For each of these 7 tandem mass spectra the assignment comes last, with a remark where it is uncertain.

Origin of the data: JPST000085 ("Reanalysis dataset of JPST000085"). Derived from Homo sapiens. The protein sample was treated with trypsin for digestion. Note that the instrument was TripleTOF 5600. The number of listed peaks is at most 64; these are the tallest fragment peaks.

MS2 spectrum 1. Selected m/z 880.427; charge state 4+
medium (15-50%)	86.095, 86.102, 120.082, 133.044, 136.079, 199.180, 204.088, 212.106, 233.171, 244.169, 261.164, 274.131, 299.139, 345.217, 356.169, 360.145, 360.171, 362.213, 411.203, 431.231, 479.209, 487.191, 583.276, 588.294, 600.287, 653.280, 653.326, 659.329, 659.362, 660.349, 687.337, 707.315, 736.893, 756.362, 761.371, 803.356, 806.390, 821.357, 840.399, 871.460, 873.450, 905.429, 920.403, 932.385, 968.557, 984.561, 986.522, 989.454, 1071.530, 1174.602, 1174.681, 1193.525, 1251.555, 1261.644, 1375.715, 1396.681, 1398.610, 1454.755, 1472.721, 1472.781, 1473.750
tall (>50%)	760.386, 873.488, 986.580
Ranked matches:
#1 IFTSLEPEHDLNDVC[+57.0215]LYPNSGMLLTANETPK, 90%
Modifications: carbamidomethylation on C15; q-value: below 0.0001
Peaks accounted for:
86.10 → imm L/I
120.08 → imm F
133.04 → imm C(cam)
244.17 → y2
261.16 → b2
299.14 → int(PNS)
345.22 → y3
362.21 → b3
431.23 → b4-H2O
588.29 → y5
600.29 → int(PNSGML)
659.33 → y6
756.36 → b13^2
760.39 → y7
968.56 → y9-H2O
1174.60 → y11
1261.64 → y12
1375.72 → y13
1396.68 → b12
1454.76 → y14-H2O
1472.72 → y14

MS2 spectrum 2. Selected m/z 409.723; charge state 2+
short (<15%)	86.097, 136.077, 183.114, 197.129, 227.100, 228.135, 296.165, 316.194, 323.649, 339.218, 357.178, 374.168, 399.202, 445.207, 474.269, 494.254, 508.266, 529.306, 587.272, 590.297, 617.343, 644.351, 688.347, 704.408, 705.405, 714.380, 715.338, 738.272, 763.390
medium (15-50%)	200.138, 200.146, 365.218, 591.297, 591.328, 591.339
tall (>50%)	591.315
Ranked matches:
#1 NLPEFAK, 90%
Modifications: none; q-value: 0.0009
Peaks accounted for:
86.10 → imm L/I
200.14 → a2
228.14 → b2
296.17 → y5^2
365.22 → y3
445.21 → int(PEFA)
494.25 → y4
591.32 → y5
704.41 → y6

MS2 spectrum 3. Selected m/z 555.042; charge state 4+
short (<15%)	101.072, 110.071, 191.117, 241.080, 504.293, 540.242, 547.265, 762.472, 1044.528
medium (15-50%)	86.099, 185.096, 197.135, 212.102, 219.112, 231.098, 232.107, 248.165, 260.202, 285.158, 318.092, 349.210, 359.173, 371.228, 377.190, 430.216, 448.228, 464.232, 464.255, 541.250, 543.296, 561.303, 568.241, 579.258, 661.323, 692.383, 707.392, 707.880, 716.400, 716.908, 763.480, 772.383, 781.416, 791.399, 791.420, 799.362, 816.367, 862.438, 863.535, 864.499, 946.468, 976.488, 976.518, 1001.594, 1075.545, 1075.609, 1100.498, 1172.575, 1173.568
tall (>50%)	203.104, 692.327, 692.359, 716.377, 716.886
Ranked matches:
#1 ASAFALQEQPVVNAVIDDTTK, 99%
Modifications: none; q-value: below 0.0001
Peaks accounted for:
86.10 → imm L/I
101.07 → imm Q
212.10 → b3-H2O
248.17 → y2
285.16 → int(VNA)
349.21 → y3
359.17 → b4-H2O
430.22 → b5-H2O
448.23 → b5
464.23 → y4
543.30 → b6-H2O
561.30 → b6
579.26 → y5
692.36 → y6
791.42 → y7
862.44 → y8
946.47 → b9
976.49 → y9
1075.55 → y10

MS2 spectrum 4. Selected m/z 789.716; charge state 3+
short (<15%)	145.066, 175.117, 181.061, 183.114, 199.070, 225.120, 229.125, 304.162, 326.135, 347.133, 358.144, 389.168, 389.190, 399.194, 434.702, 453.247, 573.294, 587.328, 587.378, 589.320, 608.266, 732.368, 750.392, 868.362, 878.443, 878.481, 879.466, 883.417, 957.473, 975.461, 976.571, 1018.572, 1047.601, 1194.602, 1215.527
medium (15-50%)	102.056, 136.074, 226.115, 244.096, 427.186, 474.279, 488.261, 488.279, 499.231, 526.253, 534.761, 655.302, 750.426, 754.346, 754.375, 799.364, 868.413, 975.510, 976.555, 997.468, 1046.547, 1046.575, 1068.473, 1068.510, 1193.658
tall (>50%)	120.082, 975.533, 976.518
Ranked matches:
#1 TTYQIENFAQAFGSQFKSGSR, 60%
#2 anything else, 40%
Peaks accounted for:
102.06 → imm E
120.08 → imm F
136.07 → imm Y
175.12 → y1
878.44 → y8-H2O
997.47 → b8
1068.51 → b9

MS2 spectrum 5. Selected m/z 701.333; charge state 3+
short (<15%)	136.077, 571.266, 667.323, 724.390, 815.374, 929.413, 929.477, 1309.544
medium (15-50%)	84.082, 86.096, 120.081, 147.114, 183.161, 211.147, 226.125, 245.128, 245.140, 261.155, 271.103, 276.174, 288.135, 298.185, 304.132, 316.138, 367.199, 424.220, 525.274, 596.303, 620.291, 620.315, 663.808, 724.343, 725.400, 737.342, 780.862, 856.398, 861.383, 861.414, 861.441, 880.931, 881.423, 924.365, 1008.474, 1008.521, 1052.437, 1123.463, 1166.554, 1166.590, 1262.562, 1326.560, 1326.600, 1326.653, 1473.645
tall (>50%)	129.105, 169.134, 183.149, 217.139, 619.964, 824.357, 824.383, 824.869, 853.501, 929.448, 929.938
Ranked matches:
#1 LMPLSSFC[+57.0215]SAFHQATYNK, 99%
Modifications: carbamidomethylation on C8; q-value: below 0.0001
Peaks accounted for:
86.10 → imm L/I
120.08 → imm F
136.08 → imm Y
147.11 → y1
217.14 → a2
245.13 → b2
261.16 → y2
424.22 → y3
525.27 → y4
596.30 → y5
663.81 → y11^2
737.34 → y12^2
780.86 → y13^2
815.37 → y14-H2O^2
824.36 → y14^2
861.41 → y7
929.45 → y16^2
1008.47 → y8
1166.55 → y10
1309.54 → y11-NH3
1326.60 → y11
1473.65 → y12

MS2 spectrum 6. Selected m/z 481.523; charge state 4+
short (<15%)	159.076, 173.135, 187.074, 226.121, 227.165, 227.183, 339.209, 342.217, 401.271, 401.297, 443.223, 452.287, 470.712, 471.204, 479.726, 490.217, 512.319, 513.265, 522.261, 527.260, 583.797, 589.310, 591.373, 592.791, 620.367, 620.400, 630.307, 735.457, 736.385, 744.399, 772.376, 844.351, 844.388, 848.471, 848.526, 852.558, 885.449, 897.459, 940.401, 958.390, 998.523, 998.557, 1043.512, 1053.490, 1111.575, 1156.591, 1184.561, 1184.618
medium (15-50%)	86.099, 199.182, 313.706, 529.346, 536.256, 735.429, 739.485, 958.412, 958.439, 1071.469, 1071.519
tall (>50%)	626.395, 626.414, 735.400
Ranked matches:
#1 DATSRPTDNILIPQLIR, 90%
Modifications: none; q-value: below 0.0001
Peaks accounted for:
86.10 → imm L/I
159.08 → a2
187.07 → b2
313.71 → y5^2
452.29 → int(LIPQ)
470.71 → b9-H2O^2
471.20 → b9-NH3^2
512.32 → y4-NH3
527.26 → b10-H2O^2
529.35 → y4
536.26 → b10^2
583.80 → b11-H2O^2
592.79 → b11^2
626.40 → y5
739.49 → y6
844.39 → b8
852.56 → y7
940.40 → b9-H2O
958.41 → b9
1043.51 → a10
1053.49 → b10-H2O
1071.52 → b10

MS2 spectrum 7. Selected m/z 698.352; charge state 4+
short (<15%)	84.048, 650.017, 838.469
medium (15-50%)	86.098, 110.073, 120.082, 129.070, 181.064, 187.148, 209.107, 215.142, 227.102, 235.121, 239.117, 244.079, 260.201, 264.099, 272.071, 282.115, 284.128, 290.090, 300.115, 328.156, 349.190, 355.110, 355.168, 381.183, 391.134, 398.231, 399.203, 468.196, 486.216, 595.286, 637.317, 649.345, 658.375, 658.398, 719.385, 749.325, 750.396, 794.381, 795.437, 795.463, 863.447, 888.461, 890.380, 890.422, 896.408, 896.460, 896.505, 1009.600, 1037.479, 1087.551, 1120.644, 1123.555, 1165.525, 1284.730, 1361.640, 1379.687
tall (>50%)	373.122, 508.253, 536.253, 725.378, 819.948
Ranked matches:
#1 EC[+57.0215]TLLPETAHPDAAFQLTHAAQQLK, 90%
Modifications: carbamidomethylation on C2; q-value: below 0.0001
Peaks accounted for:
86.10 → imm L/I
110.07 → imm H
120.08 → imm F
260.20 → y2
272.07 → b2-H2O
284.13 → int(PDA)
328.16 → int(PET)
355.17 → int(PDAA)
373.12 → b3-H2O
391.13 → b3
398.23 → y7^2
399.20 → int(AAQQ)
486.22 → b4-H2O
536.25 → int(PETAH)
650.02 → y18^3
658.40 → y6
725.38 → y20^3
795.44 → y7
819.95 → y15^2
888.46 → y16^2
896.51 → y8
1009.60 → y9
1087.55 → y20^2
1120.64 → y10-NH3
1284.73 → y11